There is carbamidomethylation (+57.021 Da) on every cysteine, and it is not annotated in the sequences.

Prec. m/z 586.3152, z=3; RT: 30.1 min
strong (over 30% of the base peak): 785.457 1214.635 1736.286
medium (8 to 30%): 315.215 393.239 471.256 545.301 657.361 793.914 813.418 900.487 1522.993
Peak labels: 785.457 is y8 | 393.239 is y8++ | 900.487 is y9 | 1214.635 is y12 | 657.361 is y13++ | 793.914 is y15++ | 471.256 is PSTGK internal
Candidates, best first: {"AVSWVNTVDPSTGKPAK": 0.90}
Error: +4.7 ppm
Backbone bonds with an ion: 5 of 16
Neutral mass: 1755.924 Da
Stretches of unproven order: A1-V2, S3-W4, N6-V8, P10-K17

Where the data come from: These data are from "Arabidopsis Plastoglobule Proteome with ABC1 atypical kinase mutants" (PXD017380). The sample material stems from Arabidopsis thaliana. The sample: strain: Col-0; time: 2.5 weeks growth; medium: soil, 16 hour photoperiod. The proteins had been digested by trypsin. Instrument: Q Exactive.